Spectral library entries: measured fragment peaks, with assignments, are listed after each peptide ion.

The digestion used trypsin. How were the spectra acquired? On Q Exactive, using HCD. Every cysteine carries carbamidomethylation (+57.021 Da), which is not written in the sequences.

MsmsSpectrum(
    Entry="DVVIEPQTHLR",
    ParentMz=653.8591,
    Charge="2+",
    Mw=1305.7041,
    msms=[(101.071,0.08,"Imm-Q"),(102.055,0.06,"Imm-E"),(120.081,0.12),(129.102,0.45),(130.086,0.06),(136.076,0.16),(143.118,0.05),(147.113,0.12),(171.113,0.05),(173.128,0.05),(175.119,0.15,"y1+"),(185.165,0.13,"internal VI-CO"),(187.108,0.37,"a2+"),(199.180,0.05),(213.160,0.15,"internal VI"),(215.103,0.67,"b2+"),(215.139,0.05,"internal IE-CO"),(226.119,0.05,"internal PQ"),(227.102,0.07,"internal EP"),(242.186,0.04),(243.133,0.08,"internal IE"),(246.156,0.11),(269.150,0.05),(274.187,0.05),(280.111,0.06),(284.172,0.07),(296.125,0.05),(309.118,0.05),(314.135,0.09),(314.170,0.66,"b3+"),(327.130,0.07),(342.201,0.05,"internal VIE"),(376.214,0.25,"y6++"),(396.232,0.08),(399.197,0.05),(415.186,0.05),(427.254,0.13,"b4+"),(431.729,0.12,"y7-H2O++"),(432.224,0.09,"y7-NH3++"),(440.735,0.04,"y7++"),(456.174,0.07),(497.279,0.07,"y8++"),(512.284,0.05),(546.812,0.12,"y9++"),(561.262,0.09),(584.229,0.05),(625.367,0.08),(628.292,0.04),(645.328,0.05),(674.351,0.10),(683.296,0.06),(692.287,0.08),(711.317,0.05),(724.441,0.06),(751.420,1.00,"y6+"),(788.371,0.07),(789.372,0.12),(802.397,0.05),(859.424,0.20),(880.462,0.52,"y7+"),(960.477,0.08),(993.547,0.40,"y8+"),(1047.514,0.05),(1092.616,0.12,"y9+")]
)
Estimated confidence: secure

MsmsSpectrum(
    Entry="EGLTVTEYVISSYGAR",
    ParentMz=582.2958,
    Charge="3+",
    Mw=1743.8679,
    msms=[(129.102,0.07),(136.076,0.49,"Imm-Y"),(143.118,0.16),(157.133,0.05),(173.128,0.20,"internal TV-CO"),(175.119,0.13,"y1+"),(183.113,0.05,"internal TV-H2O"),(185.165,0.05),(187.071,0.04,"b2+"),(201.123,0.15,"internal TV"),(204.135,0.04),(231.098,0.06,"internal TE"),(235.145,0.06),(254.150,0.05),(256.202,0.05),(286.150,0.04,"y3-NH3+"),(290.185,0.12),(299.176,0.07),(300.119,0.05),(300.157,0.05,"b3+"),(303.177,0.15,"y3+"),(303.214,0.07),(318.181,0.04),(330.167,0.05,"internal VTE"),(365.181,0.10),(369.238,0.37),(383.193,0.09,"b4-H2O+"),(389.215,0.05),(394.159,0.07,"internal TEY"),(464.253,0.08),(466.239,0.20,"y4+"),(482.261,0.09,"b5-H2O+"),(487.300,0.20),(490.262,0.12),(493.230,0.04,"internal VTEY"),(553.272,0.31,"y5+"),(565.298,0.07),(598.329,0.08),(603.347,0.07),(604.293,0.09),(609.335,0.04),(615.357,0.22),(622.295,0.05,"y6-H2O+"),(640.304,1.00,"y6+"),(675.328,0.04),(694.335,0.10),(712.350,0.13,"b7-H2O+"),(717.393,0.07),(722.407,0.05),(728.443,0.05),(730.367,0.07,"b7+"),(731.386,0.05),(753.387,0.67,"y7+"),(802.443,0.06),(830.395,0.05),(852.460,0.16,"y8+"),(856.502,0.05),(875.414,0.13,"b8-H2O+"),(892.529,0.04),(893.420,0.08,"b8+"),(949.541,0.04),(974.480,0.06,"b9-H2O+"),(1015.525,0.07,"y9+"),(1020.582,0.12)]
)
Estimated confidence: secure

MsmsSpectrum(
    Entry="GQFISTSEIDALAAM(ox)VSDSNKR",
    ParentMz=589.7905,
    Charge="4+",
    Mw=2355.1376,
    msms=[(169.061,0.34,"b2-NH3+"),(175.119,0.10,"y1+"),(185.128,0.11,"internal AL"),(186.087,0.71,"b2+"),(187.071,0.09,"internal DA"),(189.086,0.12,"internal ST"),(199.071,0.07,"internal SE-H2O"),(201.123,0.07,"internal IS"),(217.082,0.11,"internal SE"),(229.118,0.11,"internal ID"),(233.165,0.37,"internal FI-CO"),(256.165,0.06,"internal ALA"),(258.108,0.07),(261.159,0.10,"internal FI"),(290.116,0.09,"internal AAM(ox)"),(300.153,0.23,"internal IDA"),(333.155,0.55,"b3+"),(369.140,0.06),(371.191,0.13,"internal DALA"),(387.151,0.07),(403.209,0.08,"y7++"),(405.161,0.10,"internal STSE"),(418.245,0.08,"a4+"),(429.208,0.05,"b4-NH3+"),(446.240,0.14,"b4+"),(476.728,0.18,"y8++"),(480.252,0.08),(480.747,0.06),(504.289,0.23,"y4+"),(512.247,0.42,"y9++"),(515.766,0.16,"y10-CH4SO++"),(518.246,0.06),(531.221,0.05),(533.272,0.06,"b5+"),(547.765,0.86,"y10++"),(572.307,0.11,"y11-CH4SO++"),(604.308,0.46,"y11++"),(607.827,0.10,"y12-CH4SO++"),(619.314,0.12,"y5+"),(633.270,0.09),(639.826,0.43,"y12++"),(665.340,0.25,"y13-CH4SO++"),(673.331,0.10),(688.335,0.10,"y6-H2O+"),(697.339,1.00,"y13++"),(706.346,0.54,"y6+"),(721.883,0.07,"y14-CH4SO++"),(753.880,0.33,"y14++"),(805.415,0.43,"y7+"),(814.375,0.10),(818.405,0.06,"y15++"),(832.384,0.09,"b8-H2O+"),(850.394,0.14,"b8+"),(861.919,0.13,"y16++"),(888.453,0.13,"y8-CH4SO+"),(912.443,0.10,"y17++"),(923.962,0.07,"y18-CH4SO++"),(952.448,0.23,"y8+"),(955.961,0.20,"y18++"),(959.487,0.10,"y9-CH4SO+"),(1023.483,0.24,"y9+"),(1030.528,0.10,"y10-CH4SO+"),(1094.522,0.22,"y10+"),(1207.607,0.06,"y11+")]
)
Estimated confidence: secure

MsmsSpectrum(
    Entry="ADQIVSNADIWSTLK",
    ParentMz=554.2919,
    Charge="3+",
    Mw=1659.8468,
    msms=[(120.081,0.59),(127.087,0.11),(129.102,0.30,"y1-H2O+"),(130.086,0.11,"y1-NH3+"),(136.076,0.66),(141.065,0.11),(143.118,0.20),(147.113,0.19,"y1+"),(157.133,0.16),(159.076,0.12,"a2+"),(159.091,0.33,"Imm-W"),(166.086,0.10),(169.133,0.39),(171.113,0.11),(173.092,0.10),(173.128,0.13),(175.119,0.40),(177.102,0.16),(183.113,0.13),(183.149,0.10),(185.128,0.16),(185.165,0.24),(187.071,0.22,"b2+"),(187.108,0.12),(197.128,0.46),(199.180,0.36),(201.123,0.58),(213.160,0.22),(215.138,0.14),(227.175,0.21),(229.117,0.26),(242.150,0.13),(244.092,0.17),(248.139,0.25),(276.133,0.28),(296.196,0.15),(315.130,0.39,"b3+"),(323.105,0.17),(328.187,0.21),(342.203,0.31),(343.161,0.13),(357.180,0.13),(406.709,0.10),(428.213,0.23,"b4+"),(441.210,0.29),(441.270,0.22),(448.276,0.25,"y4+"),(527.284,0.21,"b5+"),(586.243,0.18),(634.357,0.63,"y5+"),(699.328,0.31),(713.343,0.35),(747.446,0.20,"y6+"),(781.391,0.10,"b8-H2O+"),(784.419,0.10),(794.406,0.15),(795.391,0.20),(812.414,1.00),(862.467,0.28,"y7+"),(863.483,0.11),(881.409,0.14),(893.465,0.10),(909.471,0.14),(1008.537,0.19)]
)
Estimated confidence: secure